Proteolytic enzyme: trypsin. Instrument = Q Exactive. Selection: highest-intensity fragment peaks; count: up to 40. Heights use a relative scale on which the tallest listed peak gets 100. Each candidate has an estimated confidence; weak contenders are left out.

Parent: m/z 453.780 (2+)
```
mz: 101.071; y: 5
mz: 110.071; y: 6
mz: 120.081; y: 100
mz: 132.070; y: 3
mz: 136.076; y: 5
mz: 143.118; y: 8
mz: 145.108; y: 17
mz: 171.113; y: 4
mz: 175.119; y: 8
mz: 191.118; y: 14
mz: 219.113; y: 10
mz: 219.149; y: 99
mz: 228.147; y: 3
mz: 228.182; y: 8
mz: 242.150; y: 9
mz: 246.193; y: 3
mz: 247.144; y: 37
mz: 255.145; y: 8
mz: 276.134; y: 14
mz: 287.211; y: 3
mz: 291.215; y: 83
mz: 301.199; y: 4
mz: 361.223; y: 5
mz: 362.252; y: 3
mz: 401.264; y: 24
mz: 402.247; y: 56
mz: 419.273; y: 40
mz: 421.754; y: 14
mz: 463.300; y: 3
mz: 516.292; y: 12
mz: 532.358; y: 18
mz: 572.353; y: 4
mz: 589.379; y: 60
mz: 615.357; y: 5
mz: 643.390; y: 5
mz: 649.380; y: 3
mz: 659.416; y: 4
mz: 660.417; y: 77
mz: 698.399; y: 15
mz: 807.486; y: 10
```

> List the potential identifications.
{"VFAGLQK[iTRAQ4plex]": "almost certain"}

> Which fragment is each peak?
101.07	imm Q
120.08	imm F
143.12	internal-GL-CO
145.11	tag ion
171.11	internal-GL
191.12	internal-FA-CO
219.11	internal-FA
219.15	a2
242.15	internal-LQ
247.14	b2
276.13	internal-FAG
291.22	y1
401.26	y2-H2O
402.25	y2-NH3
419.27	y2
532.36	y3
572.35	y4-NH3
589.38	y4
643.39	y5-NH3
660.42	y5
807.49	y6